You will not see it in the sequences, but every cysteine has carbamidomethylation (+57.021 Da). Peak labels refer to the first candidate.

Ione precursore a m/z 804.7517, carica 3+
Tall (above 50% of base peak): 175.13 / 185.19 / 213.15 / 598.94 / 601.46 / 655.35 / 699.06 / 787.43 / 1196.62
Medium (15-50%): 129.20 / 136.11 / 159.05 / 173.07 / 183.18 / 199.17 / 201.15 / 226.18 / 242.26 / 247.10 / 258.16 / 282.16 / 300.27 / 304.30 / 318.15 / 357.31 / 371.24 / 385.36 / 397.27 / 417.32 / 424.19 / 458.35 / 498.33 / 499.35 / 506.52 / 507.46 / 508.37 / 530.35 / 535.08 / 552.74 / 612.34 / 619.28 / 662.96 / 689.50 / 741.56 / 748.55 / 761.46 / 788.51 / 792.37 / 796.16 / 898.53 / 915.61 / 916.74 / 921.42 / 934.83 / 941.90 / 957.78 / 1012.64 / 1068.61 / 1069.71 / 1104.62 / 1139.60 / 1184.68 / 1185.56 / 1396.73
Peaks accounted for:
175.13,y1
304.30,y2
417.32,y3
530.35,y4
601.46,y5
787.43,y6
915.61,y7
458.35,y7²⁺
1012.64,y8
1184.68,y10
957.78,y17²⁺
242.26,b2
371.24,b3
612.34,b6
741.56,b7
941.90,b18²⁺
898.53,y7-NH3
424.19,b4-H2O
1139.60,b11-H2O
159.05,Imm-W
788.51,y6 M+1
1185.56,y10 M+1
Ranking:
1. LKEAGIEVTDTADGPQWALIER, 0.99
Mods: none | Molecular formula: C106H170N28O36 | Monoisotopic mass: 2411.2333 Da | Bond coverage: 14 of 21 | Measured neutral mass: 2411.233 Da

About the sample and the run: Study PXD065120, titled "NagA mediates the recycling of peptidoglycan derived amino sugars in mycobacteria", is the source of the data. The biological source of the sample is Mycolicibacterium smegmatis. The sample: material: whole cells; medium: Middlebrook 7H9; time: mid-exponential phase (OD600 0.8); genotype: wild type. enzyme=trypsin. Data acquired on Orbitrap Fusion. Low-resolution MS/MS; allow 0.5 m/z on fragment masses.